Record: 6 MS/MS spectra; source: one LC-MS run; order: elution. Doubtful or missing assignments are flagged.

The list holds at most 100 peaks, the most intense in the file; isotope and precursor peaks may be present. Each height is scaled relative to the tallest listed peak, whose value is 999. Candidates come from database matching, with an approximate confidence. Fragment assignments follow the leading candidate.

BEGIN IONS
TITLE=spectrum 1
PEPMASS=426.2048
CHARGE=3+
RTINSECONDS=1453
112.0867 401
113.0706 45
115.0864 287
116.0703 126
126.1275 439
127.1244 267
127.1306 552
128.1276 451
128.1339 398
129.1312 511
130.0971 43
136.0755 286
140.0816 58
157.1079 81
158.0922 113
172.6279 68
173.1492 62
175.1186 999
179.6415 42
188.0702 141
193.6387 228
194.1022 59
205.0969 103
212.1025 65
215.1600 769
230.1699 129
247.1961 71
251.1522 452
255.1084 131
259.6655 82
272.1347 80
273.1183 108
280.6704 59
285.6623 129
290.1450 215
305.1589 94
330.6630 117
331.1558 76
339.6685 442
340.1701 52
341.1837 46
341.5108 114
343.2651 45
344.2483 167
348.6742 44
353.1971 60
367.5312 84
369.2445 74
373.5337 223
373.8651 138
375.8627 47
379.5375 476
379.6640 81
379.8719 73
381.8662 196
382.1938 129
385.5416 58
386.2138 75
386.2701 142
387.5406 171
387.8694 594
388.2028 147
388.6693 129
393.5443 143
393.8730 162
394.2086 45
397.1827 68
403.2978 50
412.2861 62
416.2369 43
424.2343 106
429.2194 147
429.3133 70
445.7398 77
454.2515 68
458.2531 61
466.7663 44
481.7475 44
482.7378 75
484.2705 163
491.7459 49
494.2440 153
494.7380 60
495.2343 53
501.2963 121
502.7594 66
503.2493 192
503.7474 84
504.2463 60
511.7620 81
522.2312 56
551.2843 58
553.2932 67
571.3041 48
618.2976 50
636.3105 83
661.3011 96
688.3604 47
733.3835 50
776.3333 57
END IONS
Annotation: 175.1186 is y1, 290.1450 is y2, 305.1589 is y4^2+, 386.2701 is b1, 193.6387 is b1^2+, 501.2963 is b2, 251.1522 is b2^2+, 157.1079 is y1-H2O, 158.0922 is y1-NH3, 272.1347 is y2-H2O, 273.1183 is y2-NH3, 429.2194 is y3-NH3, 339.6685 is y5-H3PO4^2+, 397.1827 is y6-H3PO4^2+, 484.2705 is b2-NH3, 285.6623 is b3-H3PO4^2+, 733.3835 is b4-H3PO4, 502.7594 is b6-H3PO4^2+, 393.5443 is precursor-H3PO4^3+, 112.0867 is immonium R-NH3, 136.0755 is immonium Y, 230.1699 is whole tag, 126.1275 is reporter ion, 127.1244 is reporter ion, 127.1306 is reporter ion, 128.1276 is reporter ion, 128.1339 is reporter ion, 129.1312 is reporter ion, 340.1701 is y5-H3PO4^2+ 13C
Suggested sequence: (tmt)-RDS(ph)YRDR
Match confidence: confident
Formula: C46[13C]4H83N17[15N]O19P; Source protein: RNA-binding protein 26 (RBM26, Q5T8P6); Residues: 162-168; Order not shown by the fragments: Y4-R5

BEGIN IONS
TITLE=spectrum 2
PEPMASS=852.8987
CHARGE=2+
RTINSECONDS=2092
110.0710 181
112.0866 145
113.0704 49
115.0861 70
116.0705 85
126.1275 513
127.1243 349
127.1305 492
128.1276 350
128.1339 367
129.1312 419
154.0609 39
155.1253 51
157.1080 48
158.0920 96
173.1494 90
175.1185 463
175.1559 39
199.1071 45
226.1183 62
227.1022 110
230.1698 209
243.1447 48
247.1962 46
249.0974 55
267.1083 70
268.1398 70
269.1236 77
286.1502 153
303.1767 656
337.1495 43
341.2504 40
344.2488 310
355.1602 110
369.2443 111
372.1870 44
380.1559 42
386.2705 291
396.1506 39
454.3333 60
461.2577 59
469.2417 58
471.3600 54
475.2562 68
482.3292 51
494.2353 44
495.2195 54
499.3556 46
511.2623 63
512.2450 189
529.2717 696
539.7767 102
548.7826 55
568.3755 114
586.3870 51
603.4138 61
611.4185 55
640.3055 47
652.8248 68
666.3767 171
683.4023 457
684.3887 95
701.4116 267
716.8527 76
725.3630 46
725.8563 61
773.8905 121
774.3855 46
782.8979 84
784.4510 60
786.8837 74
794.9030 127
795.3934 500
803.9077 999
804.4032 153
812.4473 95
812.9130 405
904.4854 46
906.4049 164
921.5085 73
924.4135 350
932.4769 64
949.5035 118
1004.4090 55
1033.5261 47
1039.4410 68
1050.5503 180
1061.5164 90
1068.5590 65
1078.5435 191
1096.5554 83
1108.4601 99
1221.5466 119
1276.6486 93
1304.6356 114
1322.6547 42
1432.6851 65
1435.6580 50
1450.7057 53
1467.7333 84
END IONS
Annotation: 175.1185 is y1, 303.1767 is y2, 529.2717 is y4, 924.4135 is y7, 1039.4410 is y8, 386.2705 is b1, 499.3556 is b2, 157.1080 is y1-H2O, 158.0920 is y1-NH3, 286.1502 is y2-NH3, 511.2623 is y4-H2O, 512.2450 is y4-NH3, 640.3055 is y5-H2O, 906.4049 is y7-H2O, 1108.4601 is y9-H3PO4, 1221.5466 is y10-H3PO4, 482.3292 is b2-NH3, 568.3755 is b3-H3PO4, 683.4023 is b4-H3PO4, 812.4473 is b5-H3PO4, 949.5035 is b6-H3PO4, 475.2562 is b6-H3PO4^2+, 1078.5435 is b7-H3PO4, 539.7767 is b7-H3PO4^2+, 1304.6356 is b9-H3PO4, 652.8248 is b9-H3PO4^2+, 716.8527 is b10-H3PO4^2+, 471.3600 is a2, 803.9077 is precursor-H3PO4^2+, 199.1071 is int EP-CO, 227.1022 is int EP, 249.0974 is int EH-H2O, 267.1083 is int EH, 337.1495 is int PEQ-H2O, 355.1602 is int PEQ, 396.1506 is int EHE, 110.0710 is immonium H, 112.0866 is immonium R-NH3, 230.1698 is whole tag, 126.1275 is reporter ion, 127.1243 is reporter ion, 127.1305 is reporter ion, 128.1276 is reporter ion, 128.1339 is reporter ion, 129.1312 is reporter ion, 804.4032 is precursor-H3PO4^2+ 13C
Suggested sequence: (tmt)-RLS(ph)DEHEPEQR
Match confidence: confident
Formula: C64[13C]4H111N21[15N]O27P; Source protein: Lariat debranching enzyme (DBR1, Q9UK59); Residues: 512-522; Order not shown by the fragments: E5-E7, P8-E9

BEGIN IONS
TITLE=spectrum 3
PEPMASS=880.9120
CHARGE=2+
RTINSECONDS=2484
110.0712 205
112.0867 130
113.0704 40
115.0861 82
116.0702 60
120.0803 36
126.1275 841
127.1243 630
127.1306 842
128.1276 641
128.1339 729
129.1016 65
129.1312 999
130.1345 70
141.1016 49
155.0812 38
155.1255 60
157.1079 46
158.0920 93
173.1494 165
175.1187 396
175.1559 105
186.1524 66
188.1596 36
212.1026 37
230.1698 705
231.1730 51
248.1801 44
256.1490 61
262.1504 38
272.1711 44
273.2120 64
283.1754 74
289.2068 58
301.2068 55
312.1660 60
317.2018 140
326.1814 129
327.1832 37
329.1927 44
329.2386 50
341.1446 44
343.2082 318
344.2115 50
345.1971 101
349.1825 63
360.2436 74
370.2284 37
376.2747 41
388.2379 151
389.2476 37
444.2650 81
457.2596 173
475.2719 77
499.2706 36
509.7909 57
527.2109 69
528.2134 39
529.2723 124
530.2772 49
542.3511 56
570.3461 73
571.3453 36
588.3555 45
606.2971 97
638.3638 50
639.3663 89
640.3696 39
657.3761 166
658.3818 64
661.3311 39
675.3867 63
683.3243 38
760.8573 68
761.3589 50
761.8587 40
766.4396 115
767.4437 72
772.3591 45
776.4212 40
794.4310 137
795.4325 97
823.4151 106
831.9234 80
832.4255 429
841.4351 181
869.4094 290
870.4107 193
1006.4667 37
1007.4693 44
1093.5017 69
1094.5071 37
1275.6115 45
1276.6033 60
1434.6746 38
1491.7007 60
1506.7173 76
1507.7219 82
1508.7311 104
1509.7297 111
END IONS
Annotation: 175.1187 is y1, 343.2082 is y3, 529.2723 is y5, 772.3591 is y8, 869.4094 is y9, 1006.4667 is y10, 317.2018 is b1, 388.2379 is b2, 475.2719 is b3, 588.3555 is b4, 157.1079 is y1-H2O, 158.0920 is y1-NH3, 326.1814 is y3-NH3, 1275.6115 is y13-H3PO4, 370.2284 is b2-H2O, 457.2596 is b3-H2O, 570.3461 is b4-H2O, 657.3761 is b5-H3PO4, 794.4310 is b6-H3PO4, 289.2068 is a1, 360.2436 is a2, 831.9234 is precursor-H3PO4^2+, 212.1026 is int PGG, 341.1446 is int PGGE, 527.2109 is int PGGEGE, 110.0712 is immonium H, 112.0867 is immonium R-NH3, 230.1698 is whole tag, 126.1275 is reporter ion, 127.1243 is reporter ion, 127.1306 is reporter ion, 128.1276 is reporter ion, 128.1339 is reporter ion, 129.1312 is reporter ion, 130.1345 is reporter ion, 231.1730 is whole tag 13C, 327.1832 is y3-NH3 13C, 344.2115 is y3 13C, 528.2134 is int PGGEGE 13C, 530.2772 is y5 13C, 571.3453 is b4-H2O 13C, 658.3818 is b5-H3PO4 13C, 795.4325 is b6-H3PO4 13C, 870.4107 is y9 13C, 1007.4693 is y10 13C
Suggested sequence: (tmt)-SASLS(ph)HPGGEGEPAR
Match confidence: likely
Also possible: (tmt)-SAS(ph)LSHPGGEGEPAR, unlikely
Source protein: Protein Shroom1 (SHROOM1, Q2M3G4); Residues: 186-200

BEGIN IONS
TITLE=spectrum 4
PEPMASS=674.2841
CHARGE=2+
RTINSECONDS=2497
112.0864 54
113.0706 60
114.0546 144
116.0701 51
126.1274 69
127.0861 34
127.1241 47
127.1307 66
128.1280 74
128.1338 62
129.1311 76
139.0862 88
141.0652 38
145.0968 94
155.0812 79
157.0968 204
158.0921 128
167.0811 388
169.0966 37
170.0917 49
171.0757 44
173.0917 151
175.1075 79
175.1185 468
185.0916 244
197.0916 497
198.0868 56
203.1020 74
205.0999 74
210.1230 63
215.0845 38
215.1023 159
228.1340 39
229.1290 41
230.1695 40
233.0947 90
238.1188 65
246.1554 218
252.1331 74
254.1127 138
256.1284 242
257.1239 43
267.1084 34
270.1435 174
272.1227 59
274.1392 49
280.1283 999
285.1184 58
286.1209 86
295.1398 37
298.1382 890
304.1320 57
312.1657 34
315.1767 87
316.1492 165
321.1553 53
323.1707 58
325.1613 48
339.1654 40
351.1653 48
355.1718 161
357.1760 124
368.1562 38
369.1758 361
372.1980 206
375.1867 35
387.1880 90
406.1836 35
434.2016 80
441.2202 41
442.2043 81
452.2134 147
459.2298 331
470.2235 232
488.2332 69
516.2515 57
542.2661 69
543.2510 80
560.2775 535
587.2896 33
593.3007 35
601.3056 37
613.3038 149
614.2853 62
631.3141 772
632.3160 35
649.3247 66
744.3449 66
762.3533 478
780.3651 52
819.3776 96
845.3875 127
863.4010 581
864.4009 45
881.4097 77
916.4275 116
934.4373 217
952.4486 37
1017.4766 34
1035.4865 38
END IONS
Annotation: 175.1185 is y1, 246.1554 is y2, 114.0546 is b1, 215.1023 is b2, 316.1492 is b3, 387.1880 is b4, 488.2332 is b5, 158.0921 is y1-NH3, 229.1290 is y2-NH3, 315.1767 is y3-H3PO4, 372.1980 is y4-H3PO4, 459.2298 is y5-H3PO4, 560.2775 is y6-H3PO4, 631.3141 is y7-H3PO4, 762.3533 is y8-H3PO4, 863.4010 is y9-H3PO4, 934.4373 is y10-H3PO4, 1035.4865 is y11-H3PO4, 197.0916 is b2-H2O, 298.1382 is b3-H2O, 369.1758 is b4-H2O, 470.2235 is b5-H2O, 145.0968 is int TA-CO, 155.0812 is int TA-H2O, 173.0917 is int TA, 175.1075 is int TT-CO, 185.0916 is int TT-H2O, 203.1020 is int TT, 205.0999 is int TM-CO, 215.0845 is int TM-H2O, 233.0947 is int TM, 256.1284 is int TTA-H2O, 274.1392 is int TTA, 286.1209 is int ATM-H2O, 304.1320 is int ATM, 375.1867 is int TTAT, 112.0864 is immonium R-NH3, 126.1274 is reporter ion, 127.1241 is reporter ion, 127.1307 is reporter ion, 128.1280 is reporter ion, 128.1338 is reporter ion, 129.1311 is reporter ion, 632.3160 is y7-H3PO4 13C, 864.4009 is y9-H3PO4 13C
Suggested sequence: (ac)-ATTATMATSGS(ph)AR
Match confidence: likely
Also possible: (ac)-ATTATMATS(ph)GSAR, unlikely
Source protein: Eukaryotic initiation factor 4A-III (EIF4A3, P38919); Residues: 2-14

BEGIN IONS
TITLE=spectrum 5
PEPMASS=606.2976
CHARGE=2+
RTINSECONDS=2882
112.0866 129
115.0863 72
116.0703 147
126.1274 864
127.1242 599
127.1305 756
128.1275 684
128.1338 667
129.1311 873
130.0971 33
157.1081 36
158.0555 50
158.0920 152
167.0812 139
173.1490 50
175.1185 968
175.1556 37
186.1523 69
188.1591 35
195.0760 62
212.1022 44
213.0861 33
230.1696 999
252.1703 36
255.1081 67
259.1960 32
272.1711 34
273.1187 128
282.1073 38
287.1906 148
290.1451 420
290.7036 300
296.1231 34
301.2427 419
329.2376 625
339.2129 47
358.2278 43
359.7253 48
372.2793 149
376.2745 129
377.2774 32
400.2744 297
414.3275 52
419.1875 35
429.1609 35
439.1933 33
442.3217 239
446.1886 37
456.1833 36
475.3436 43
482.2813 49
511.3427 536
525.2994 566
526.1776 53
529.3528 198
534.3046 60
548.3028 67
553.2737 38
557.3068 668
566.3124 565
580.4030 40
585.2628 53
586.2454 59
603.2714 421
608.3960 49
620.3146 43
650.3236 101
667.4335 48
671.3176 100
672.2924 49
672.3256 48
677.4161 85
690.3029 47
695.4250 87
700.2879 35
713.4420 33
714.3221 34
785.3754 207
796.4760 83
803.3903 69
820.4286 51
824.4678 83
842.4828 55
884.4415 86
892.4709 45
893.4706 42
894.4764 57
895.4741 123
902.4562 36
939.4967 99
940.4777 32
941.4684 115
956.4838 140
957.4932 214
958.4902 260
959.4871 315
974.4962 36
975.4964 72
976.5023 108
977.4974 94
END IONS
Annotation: 175.1185 is y1, 290.1451 is y2, 419.1875 is y3, 603.2714 is y5, 329.2376 is b1, 442.3217 is b2, 157.1081 is y1-H2O, 158.0920 is y1-NH3, 273.1187 is y2-NH3, 585.2628 is y5-H2O, 586.2454 is y5-NH3, 672.2924 is y6-H3PO4, 785.3754 is y7-H3PO4, 511.3427 is b3-H3PO4, 608.3960 is b4-H3PO4, 695.4250 is b5-H3PO4, 824.4678 is b6-H3PO4, 939.4967 is b7-H3PO4, 301.2427 is a1, 414.3275 is a2, 557.3068 is precursor-H3PO4^2+, 429.1609 is int PSED, 112.0866 is immonium R-NH3, 230.1696 is whole tag, 126.1274 is reporter ion, 127.1242 is reporter ion, 127.1305 is reporter ion, 128.1275 is reporter ion, 128.1338 is reporter ion, 129.1311 is reporter ion
Suggested sequence: (tmt)-VIS(ph)PSEDR
Match confidence: confident
Formula: C45[13C]4H84N12[15N]O20P; Source protein: Protein kinase C alpha type (PRKCA, P17252); Residues: 317-324; Order not shown by the fragments: P4-S5

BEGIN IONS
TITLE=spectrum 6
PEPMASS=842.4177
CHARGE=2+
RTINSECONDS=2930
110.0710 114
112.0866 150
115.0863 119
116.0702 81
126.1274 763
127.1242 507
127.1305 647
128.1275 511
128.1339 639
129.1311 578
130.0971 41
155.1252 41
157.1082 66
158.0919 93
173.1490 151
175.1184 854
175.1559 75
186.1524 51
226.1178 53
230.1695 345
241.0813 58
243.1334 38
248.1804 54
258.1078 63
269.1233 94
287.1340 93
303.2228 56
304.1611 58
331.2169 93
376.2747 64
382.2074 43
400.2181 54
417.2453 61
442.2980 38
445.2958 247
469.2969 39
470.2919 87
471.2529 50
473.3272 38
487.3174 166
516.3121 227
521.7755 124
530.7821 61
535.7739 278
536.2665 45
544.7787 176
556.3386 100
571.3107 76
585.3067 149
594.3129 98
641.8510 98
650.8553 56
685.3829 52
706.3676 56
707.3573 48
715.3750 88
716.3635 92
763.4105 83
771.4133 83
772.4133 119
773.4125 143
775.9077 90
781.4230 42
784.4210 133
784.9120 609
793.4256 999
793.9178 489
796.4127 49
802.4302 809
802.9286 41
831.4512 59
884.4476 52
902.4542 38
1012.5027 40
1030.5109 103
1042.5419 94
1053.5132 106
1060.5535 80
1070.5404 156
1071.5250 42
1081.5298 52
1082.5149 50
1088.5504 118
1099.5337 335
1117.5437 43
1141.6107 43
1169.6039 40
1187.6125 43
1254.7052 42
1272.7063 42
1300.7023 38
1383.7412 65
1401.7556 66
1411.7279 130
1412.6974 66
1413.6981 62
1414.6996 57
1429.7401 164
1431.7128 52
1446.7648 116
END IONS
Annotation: 175.1184 is y1, 304.1611 is y2, 417.2453 is y3, 516.3121 is y4, 773.4125 is y6, 902.4542 is y7, 1030.5109 is y8, 331.2169 is b1, 487.3174 is b2, 157.1082 is y1-H2O, 158.0919 is y1-NH3, 287.1340 is y2-NH3, 400.2181 is y3-NH3, 884.4476 is y7-H2O, 1012.5027 is y8-H2O, 1099.5337 is y9-H3PO4, 470.2919 is b2-NH3, 556.3386 is b3-H3PO4, 471.2529 is b6-H3PO4^2+, 1070.5404 is b7-H3PO4, 535.7739 is b7-H3PO4^2+, 1169.6039 is b8-H3PO4, 585.3067 is b8-H3PO4^2+, 641.8510 is b9-H3PO4^2+, 1411.7279 is b10-H3PO4, 706.3676 is b10-H3PO4^2+, 303.2228 is a1, 793.4256 is precursor-H3PO4^2+, 243.1334 is int LE, 258.1078 is int QE, 112.0866 is immonium R-NH3, 230.1695 is whole tag, 126.1274 is reporter ion, 127.1242 is reporter ion, 127.1305 is reporter ion, 128.1275 is reporter ion, 128.1339 is reporter ion, 129.1311 is reporter ion
Suggested sequence: (tmt)-TRS(ph)QEQEVLER
Match confidence: confident
Formula: C63[13C]4H116N20[15N]O27P; Source protein: Apoptotic chromatin condensation inducer in the nucleus (ACIN1, Q9UKV3); Residues: 326-336; Order not shown by the fragments: Q6-E7

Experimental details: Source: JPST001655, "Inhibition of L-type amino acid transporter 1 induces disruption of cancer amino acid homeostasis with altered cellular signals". The sample was prepared from Homo sapiens. The sample: material: biliary tract cancer cells; strain: KKU-100; time: 15 min; extract: Fe(III)-IMAC phosphopeptide enrichment. Proteins were digested with trypsin. Spectrometer: Q Exactive.